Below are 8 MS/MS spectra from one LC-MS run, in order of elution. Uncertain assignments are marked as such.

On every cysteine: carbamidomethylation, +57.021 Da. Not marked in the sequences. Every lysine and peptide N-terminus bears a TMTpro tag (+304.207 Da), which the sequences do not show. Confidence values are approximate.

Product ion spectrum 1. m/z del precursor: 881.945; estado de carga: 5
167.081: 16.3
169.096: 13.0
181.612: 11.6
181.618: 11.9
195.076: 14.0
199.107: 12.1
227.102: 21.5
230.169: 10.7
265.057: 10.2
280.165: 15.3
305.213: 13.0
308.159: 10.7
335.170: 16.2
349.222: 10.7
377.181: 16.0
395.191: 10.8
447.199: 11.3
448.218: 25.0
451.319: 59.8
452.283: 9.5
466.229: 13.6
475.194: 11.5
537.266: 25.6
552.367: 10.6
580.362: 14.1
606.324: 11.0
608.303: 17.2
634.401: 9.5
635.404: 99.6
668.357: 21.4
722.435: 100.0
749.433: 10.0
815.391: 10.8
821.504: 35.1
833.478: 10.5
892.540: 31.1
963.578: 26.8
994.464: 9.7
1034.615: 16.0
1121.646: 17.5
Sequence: FSEM[+15.9949]MNNMGGDEDVDLPEVDGADDDS[+79.9663]QDS[+79.9663]DDEK
Probability correct: 55%
Interpreted peaks:
167.081: 16.3 "unknown"
169.096: 13.0 "unknown"
181.612: 11.6 "unknown"
181.618: 11.9 "unknown"
195.076: 14.0 "unknown"
199.107: 12.1 "unknown"
227.102: 21.5 "unknown"
230.169: 10.7 "unknown"
265.057: 10.2 "unknown"
280.165: 15.3 "unknown"
305.213: 13.0 "intact tag"
308.159: 10.7 "unknown"
335.170: 16.2 "unknown"
349.222: 10.7 "unknown"
377.181: 16.0 "unknown"
395.191: 10.8 "unknown"
447.199: 11.3 "unknown"
448.218: 25.0 "unknown"
451.319: 59.8 "y1"
452.283: 9.5 "b1"
466.229: 13.6 "unknown"
475.194: 11.5 "unknown"
537.266: 25.6 "unknown"
552.367: 10.6 "unknown"
580.362: 14.1 "y2"
606.324: 11.0 "unknown"
608.303: 17.2 "unknown"
634.401: 9.5 "unknown"
635.404: 99.6 "unknown"
668.357: 21.4 "b3"
722.435: 100.0 "unknown"
749.433: 10.0 "unknown"
815.391: 10.8 "b4"
821.504: 35.1 "unknown"
833.478: 10.5 "unknown"
892.540: 31.1 "unknown"
963.578: 26.8 "unknown"
994.464: 9.7 "y6-98"
1034.615: 16.0 "unknown"
1121.646: 17.5 "unknown"

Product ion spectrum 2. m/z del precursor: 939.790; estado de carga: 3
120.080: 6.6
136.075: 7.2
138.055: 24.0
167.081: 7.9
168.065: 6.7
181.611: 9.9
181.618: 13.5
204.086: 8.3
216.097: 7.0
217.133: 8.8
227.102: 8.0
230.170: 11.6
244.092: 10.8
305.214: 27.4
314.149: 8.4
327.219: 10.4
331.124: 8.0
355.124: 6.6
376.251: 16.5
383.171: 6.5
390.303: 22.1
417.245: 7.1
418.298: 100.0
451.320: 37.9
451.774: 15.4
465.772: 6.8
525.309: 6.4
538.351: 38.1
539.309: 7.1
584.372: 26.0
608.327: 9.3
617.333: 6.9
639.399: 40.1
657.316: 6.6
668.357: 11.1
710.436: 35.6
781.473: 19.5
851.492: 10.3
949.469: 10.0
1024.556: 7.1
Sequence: LPS[+79.9663]PTS[+79.9663]PFSSLSQDQAATSK
Probability correct: 65%
Also possible: LPS[+79.9663]PT[+79.9663]SPFSSLSQDQAATSK 10%
Interpreted peaks (best match):
120.080: 6.6 "imm(F)"
136.075: 7.2 "unknown"
138.055: 24.0 "unknown"
167.081: 7.9 "unknown"
168.065: 6.7 "unknown"
181.611: 9.9 "unknown"
181.618: 13.5 "unknown"
204.086: 8.3 "unknown"
216.097: 7.0 "int. SQ"
217.133: 8.8 "unknown"
227.102: 8.0 "unknown"
230.170: 11.6 "unknown"
244.092: 10.8 "int. QD"
305.214: 27.4 "intact tag"
314.149: 8.4 "unknown"
327.219: 10.4 "unknown"
331.124: 8.0 "int. SQD"
355.124: 6.6 "unknown"
376.251: 16.5 "unknown"
383.171: 6.5 "unknown"
390.303: 22.1 "a1"
417.245: 7.1 "unknown"
418.298: 100.0 "b1"
451.320: 37.9 "y1"
451.774: 15.4 "unknown"
465.772: 6.8 "unknown"
525.309: 6.4 "unknown"
538.351: 38.1 "y2"
539.309: 7.1 "unknown"
584.372: 26.0 "b3-98"
608.327: 9.3 "unknown"
617.333: 6.9 "unknown"
639.399: 40.1 "y3"
657.316: 6.6 "unknown"
668.357: 11.1 "y10-17^2"
710.436: 35.6 "y4"
781.473: 19.5 "y5"
851.492: 10.3 "unknown"
949.469: 10.0 "b6-98"
1024.556: 7.1 "y7"

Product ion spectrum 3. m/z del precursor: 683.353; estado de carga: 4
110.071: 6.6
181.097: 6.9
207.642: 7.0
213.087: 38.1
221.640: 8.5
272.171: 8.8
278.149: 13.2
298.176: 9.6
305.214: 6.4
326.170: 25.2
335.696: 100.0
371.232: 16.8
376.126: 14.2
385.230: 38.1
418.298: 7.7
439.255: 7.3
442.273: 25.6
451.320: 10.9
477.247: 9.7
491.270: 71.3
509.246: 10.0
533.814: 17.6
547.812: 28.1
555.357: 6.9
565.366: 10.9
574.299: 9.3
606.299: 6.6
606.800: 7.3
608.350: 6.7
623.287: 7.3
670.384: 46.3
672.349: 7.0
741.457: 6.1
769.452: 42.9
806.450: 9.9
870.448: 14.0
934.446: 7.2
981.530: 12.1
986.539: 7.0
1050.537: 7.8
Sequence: HLDVPDIIITPPT[+79.9663]PTGM[+15.9949]M[+15.9949]LPR
Probability correct: 85%
Also possible: HLDVPDIIIT[+79.9663]PPTPTGM[+15.9949]M[+15.9949]LPR 10%
Interpreted peaks (best match):
110.071: 6.6 "imm(H)"
181.097: 6.9 "unknown"
207.642: 7.0 "unknown"
213.087: 38.1 "int. PD"
221.640: 8.5 "b1^2"
272.171: 8.8 "y2"
278.149: 13.2 "unknown"
298.176: 9.6 "unknown"
305.214: 6.4 "intact tag"
326.170: 25.2 "int. PDI"
335.696: 100.0 "b3^2"
371.232: 16.8 "unknown"
376.126: 14.2 "int. PPT[+79.9663]"
385.230: 38.1 "b4^2"
418.298: 7.7 "unknown"
439.255: 7.3 "int. PDII"
442.273: 25.6 "b1"
451.320: 10.9 "unknown"
477.247: 9.7 "unknown"
491.270: 71.3 "b6^2"
509.246: 10.0 "y9-98^2"
533.814: 17.6 "unknown"
547.812: 28.1 "b7^2"
555.357: 6.9 "b2"
565.366: 10.9 "unknown"
574.299: 9.3 "unknown"
606.299: 6.6 "y11-98^2"
606.800: 7.3 "y11-98^2 iso1"
608.350: 6.7 "unknown"
623.287: 7.3 "unknown"
670.384: 46.3 "b3"
672.349: 7.0 "y6-64"
741.457: 6.1 "a4"
769.452: 42.9 "b4"
806.450: 9.9 "unknown"
870.448: 14.0 "y8-64"
934.446: 7.2 "y8"
981.530: 12.1 "b6"
986.539: 7.0 "unknown"
1050.537: 7.8 "unknown"

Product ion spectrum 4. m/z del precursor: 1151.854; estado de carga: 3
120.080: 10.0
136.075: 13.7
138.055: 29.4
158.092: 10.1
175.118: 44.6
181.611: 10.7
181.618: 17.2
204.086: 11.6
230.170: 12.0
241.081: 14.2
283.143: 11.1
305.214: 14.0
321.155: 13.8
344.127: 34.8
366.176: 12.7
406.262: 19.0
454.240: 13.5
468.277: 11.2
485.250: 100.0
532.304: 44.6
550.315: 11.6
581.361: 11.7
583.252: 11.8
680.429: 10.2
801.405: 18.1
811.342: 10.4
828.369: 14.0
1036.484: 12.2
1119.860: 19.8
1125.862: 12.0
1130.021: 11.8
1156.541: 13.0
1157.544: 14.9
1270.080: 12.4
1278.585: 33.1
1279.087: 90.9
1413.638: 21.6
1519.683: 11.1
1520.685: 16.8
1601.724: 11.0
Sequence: TGS[+79.9663]PGDAPERPPLCDFSEGLSAPMDFYR
Probability correct: 90%
Interpreted peaks:
120.080: 10.0 "imm(F)"
136.075: 13.7 "imm(Y)"
138.055: 29.4 "unknown"
158.092: 10.1 "y1-17"
175.118: 44.6 "y1"
181.611: 10.7 "unknown"
181.618: 17.2 "unknown"
204.086: 11.6 "unknown"
230.170: 12.0 "unknown"
241.081: 14.2 "unknown"
283.143: 11.1 "unknown"
305.214: 14.0 "intact tag"
321.155: 13.8 "y2-17"
344.127: 34.8 "int. PMD"
366.176: 12.7 "unknown"
406.262: 19.0 "b1"
454.240: 13.5 "int. APER"
468.277: 11.2 "unknown"
485.250: 100.0 "y3"
532.304: 44.6 "b3-98"
550.315: 11.6 "unknown"
581.361: 11.7 "unknown"
583.252: 11.8 "y4-17"
680.429: 10.2 "unknown"
801.405: 18.1 "b6-98"
811.342: 10.4 "y6-17"
828.369: 14.0 "y6"
1036.484: 12.2 "unknown"
1119.860: 19.8 "unknown"
1125.862: 12.0 "unknown"
1130.021: 11.8 "unknown"
1156.541: 13.0 "y10"
1157.544: 14.9 "y10 iso1"
1270.080: 12.4 "unknown"
1278.585: 33.1 "unknown"
1279.087: 90.9 "unknown"
1413.638: 21.6 "unknown"
1519.683: 11.1 "y13"
1520.685: 16.8 "y13 iso1"
1601.724: 11.0 "unknown"

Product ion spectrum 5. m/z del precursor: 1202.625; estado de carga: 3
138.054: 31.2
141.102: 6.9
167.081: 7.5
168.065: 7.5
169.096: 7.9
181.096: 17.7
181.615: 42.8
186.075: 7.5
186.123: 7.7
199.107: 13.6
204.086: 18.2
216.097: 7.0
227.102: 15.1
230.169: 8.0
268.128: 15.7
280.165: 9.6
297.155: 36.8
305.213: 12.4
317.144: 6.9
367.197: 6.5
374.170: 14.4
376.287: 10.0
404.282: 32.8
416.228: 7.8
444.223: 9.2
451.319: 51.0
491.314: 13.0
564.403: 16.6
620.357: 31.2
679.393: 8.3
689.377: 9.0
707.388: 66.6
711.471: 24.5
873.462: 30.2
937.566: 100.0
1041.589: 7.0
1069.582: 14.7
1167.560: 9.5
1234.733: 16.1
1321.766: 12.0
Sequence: VSESPS[+79.9663]PVTTNTPAQFASVSPTVPEFLK
Probability correct: 90%
Interpreted peaks:
138.054: 31.2 "unknown"
141.102: 6.9 "int. PA-28"
167.081: 7.5 "unknown"
168.065: 7.5 "unknown"
169.096: 7.9 "int. PA"
181.096: 17.7 "int. TP-18"
181.615: 42.8 "unknown"
186.075: 7.5 "unknown"
186.123: 7.7 "unknown"
199.107: 13.6 "int. TP"
204.086: 18.2 "unknown"
216.097: 7.0 "int. TN"
227.102: 15.1 "int. PE"
230.169: 8.0 "unknown"
268.128: 15.7 "unknown"
280.165: 9.6 "unknown"
297.155: 36.8 "int. PAQ"
305.213: 12.4 "intact tag"
317.144: 6.9 "int. TTN"
367.197: 6.5 "unknown"
374.170: 14.4 "int. PEF"
376.287: 10.0 "a1"
404.282: 32.8 "b1"
416.228: 7.8 "unknown"
444.223: 9.2 "int. PAQF"
451.319: 51.0 "y1"
491.314: 13.0 "b2"
564.403: 16.6 "y2"
620.357: 31.2 "b3"
679.393: 8.3 "a4"
689.377: 9.0 "b4-18"
707.388: 66.6 "b4"
711.471: 24.5 "y3"
873.462: 30.2 "b6-98"
937.566: 100.0 "y5"
1041.589: 7.0 "unknown"
1069.582: 14.7 "b8-98"
1167.560: 9.5 "b8"
1234.733: 16.1 "y8"
1321.766: 12.0 "y9"

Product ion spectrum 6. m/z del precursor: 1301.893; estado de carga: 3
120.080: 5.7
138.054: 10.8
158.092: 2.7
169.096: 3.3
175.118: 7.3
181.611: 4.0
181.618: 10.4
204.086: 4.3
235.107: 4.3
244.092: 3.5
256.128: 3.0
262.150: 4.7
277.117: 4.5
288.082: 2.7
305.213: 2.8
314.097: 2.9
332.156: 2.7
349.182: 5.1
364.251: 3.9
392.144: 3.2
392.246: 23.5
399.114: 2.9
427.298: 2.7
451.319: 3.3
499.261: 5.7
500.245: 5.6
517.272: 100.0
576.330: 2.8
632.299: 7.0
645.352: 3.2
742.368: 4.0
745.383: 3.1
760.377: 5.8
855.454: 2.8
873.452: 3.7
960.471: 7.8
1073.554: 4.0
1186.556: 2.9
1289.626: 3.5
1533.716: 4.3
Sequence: SPSS[+79.9663]DLDT[+79.9663]DAEGDDFELLDQSELSQLDPASSR
Probability correct: 65%
Also possible: SPSS[+79.9663]DLDTDAEGDDFELLDQS[+79.9663]ELSQLDPASSR 20%
Interpreted peaks (best match):
120.080: 5.7 "imm(F)"
138.054: 10.8 "unknown"
158.092: 2.7 "y1-17"
169.096: 3.3 "int. PA"
175.118: 7.3 "y1"
181.611: 4.0 "unknown"
181.618: 10.4 "unknown"
204.086: 4.3 "unknown"
235.107: 4.3 "unknown"
244.092: 3.5 "int. DQ"
256.128: 3.0 "int. PAS"
262.150: 4.7 "y2"
277.117: 4.5 "int. FE"
288.082: 2.7 "int. GDD"
305.213: 2.8 "intact tag"
314.097: 2.9 "unknown"
332.156: 2.7 "y3-17"
349.182: 5.1 "y3"
364.251: 3.9 "a1"
392.144: 3.2 "int. DFE"
392.246: 23.5 "b1"
399.114: 2.9 "unknown"
427.298: 2.7 "unknown"
451.319: 3.3 "unknown"
499.261: 5.7 "y5-18"
500.245: 5.6 "y5-17"
517.272: 100.0 "y5"
576.330: 2.8 "b3"
632.299: 7.0 "y6"
645.352: 3.2 "b4-98"
742.368: 4.0 "unknown"
745.383: 3.1 "y7"
760.377: 5.8 "b5-98"
855.454: 2.8 "unknown"
873.452: 3.7 "unknown"
960.471: 7.8 "y9"
1073.554: 4.0 "y10"
1186.556: 2.9 "unknown"
1289.626: 3.5 "y12"
1533.716: 4.3 "unknown"

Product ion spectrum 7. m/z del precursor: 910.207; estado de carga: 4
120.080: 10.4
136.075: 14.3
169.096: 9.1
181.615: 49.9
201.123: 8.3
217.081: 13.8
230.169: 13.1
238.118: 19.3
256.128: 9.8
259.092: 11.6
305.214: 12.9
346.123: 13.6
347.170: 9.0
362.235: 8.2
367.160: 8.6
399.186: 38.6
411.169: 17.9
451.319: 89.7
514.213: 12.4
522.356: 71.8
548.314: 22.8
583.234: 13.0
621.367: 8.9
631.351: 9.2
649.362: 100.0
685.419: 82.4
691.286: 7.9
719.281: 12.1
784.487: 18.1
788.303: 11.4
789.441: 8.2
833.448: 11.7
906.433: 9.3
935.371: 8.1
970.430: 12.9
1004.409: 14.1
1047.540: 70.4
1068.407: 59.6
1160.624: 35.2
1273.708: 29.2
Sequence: GWTPSVDLLPPM[+15.9949]S[+79.9663]PLSFDPASEEVYAK
Probability correct: 60%
Also possible: GWTPSVDLLPPM[+15.9949]SPLSFDPAS[+79.9663]EEVYAK 15%; GWTPSVDLLPPM[+15.9949]SPLS[+79.9663]FDPASEEVYAK 15%
Interpreted peaks (best match):
120.080: 10.4 "imm(F)"
136.075: 14.3 "imm(Y)"
169.096: 9.1 "int. PA"
181.615: 49.9 "unknown"
201.123: 8.3 "int. LS"
217.081: 13.8 "int. SE"
230.169: 13.1 "unknown"
238.118: 19.3 "int. PAS-18"
256.128: 9.8 "int. PAS"
259.092: 11.6 "int. EE"
305.214: 12.9 "intact tag"
346.123: 13.6 "int. SEE"
347.170: 9.0 "unknown"
362.235: 8.2 "b1"
367.160: 8.6 "unknown"
399.186: 38.6 "int. PSVD"
411.169: 17.9 "unknown"
451.319: 89.7 "y1"
514.213: 12.4 "int. PASEE"
522.356: 71.8 "y2"
548.314: 22.8 "b2"
583.234: 13.0 "unknown"
621.367: 8.9 "a3"
631.351: 9.2 "b3-18"
649.362: 100.0 "b3"
685.419: 82.4 "y3"
691.286: 7.9 "unknown"
719.281: 12.1 "int. PPM[+15.9949]S[+79.9663]PL"
784.487: 18.1 "y4"
788.303: 11.4 "unknown"
789.441: 8.2 "unknown"
833.448: 11.7 "b5"
906.433: 9.3 "unknown"
935.371: 8.1 "unknown"
970.430: 12.9 "unknown"
1004.409: 14.1 "unknown"
1047.540: 70.4 "b7"
1068.407: 59.6 "unknown"
1160.624: 35.2 "b8"
1273.708: 29.2 "b9"

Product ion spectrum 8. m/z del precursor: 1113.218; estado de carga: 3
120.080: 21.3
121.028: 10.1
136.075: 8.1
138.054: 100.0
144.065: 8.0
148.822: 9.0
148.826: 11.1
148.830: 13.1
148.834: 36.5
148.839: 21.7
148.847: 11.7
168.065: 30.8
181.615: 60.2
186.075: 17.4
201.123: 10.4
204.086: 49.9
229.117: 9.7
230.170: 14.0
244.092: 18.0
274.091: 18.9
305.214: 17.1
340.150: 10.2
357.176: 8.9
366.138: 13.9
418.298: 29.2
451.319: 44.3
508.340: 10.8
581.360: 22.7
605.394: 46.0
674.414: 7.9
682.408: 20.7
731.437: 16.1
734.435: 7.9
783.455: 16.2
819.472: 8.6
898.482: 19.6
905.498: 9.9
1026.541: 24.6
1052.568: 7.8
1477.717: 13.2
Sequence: LYTTDQSTFDILQDLEFSSGS[+79.9663]PGK
Probability correct: 98%
Interpreted peaks:
120.080: 21.3 "imm(F)"
121.028: 10.1 "unknown"
136.075: 8.1 "imm(Y)"
138.054: 100.0 "unknown"
144.065: 8.0 "unknown"
148.822: 9.0 "unknown"
148.826: 11.1 "unknown"
148.830: 13.1 "unknown"
148.834: 36.5 "unknown"
148.839: 21.7 "unknown"
148.847: 11.7 "unknown"
168.065: 30.8 "unknown"
181.615: 60.2 "unknown"
186.075: 17.4 "unknown"
201.123: 10.4 "unknown"
204.086: 49.9 "unknown"
229.117: 9.7 "unknown"
230.170: 14.0 "unknown"
244.092: 18.0 "unknown"
274.091: 18.9 "unknown"
305.214: 17.1 "intact tag"
340.150: 10.2 "unknown"
357.176: 8.9 "int. LQD"
366.138: 13.9 "unknown"
418.298: 29.2 "b1"
451.319: 44.3 "y1"
508.340: 10.8 "y2"
581.360: 22.7 "b2"
605.394: 46.0 "y3"
674.414: 7.9 "y4-98"
682.408: 20.7 "b3"
731.437: 16.1 "y5-98"
734.435: 7.9 "unknown"
783.455: 16.2 "b4"
819.472: 8.6 "unknown"
898.482: 19.6 "b5"
905.498: 9.9 "y7-98"
1026.541: 24.6 "b6"
1052.568: 7.8 "y8-98"
1477.717: 13.2 "unknown"

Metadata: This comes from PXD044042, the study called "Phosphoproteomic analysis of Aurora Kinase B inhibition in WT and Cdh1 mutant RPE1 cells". The biological material was derived from Homo sapiens. Conditions of this sample: strain: RPE1; material: cells; tmt mix: wild type and Cdh1 mutant, barasertib and untreated. The enzyme used for digestion was trypsin. For these measurements the instrument was Orbitrap Eclipse and fragmentation was done by HCD.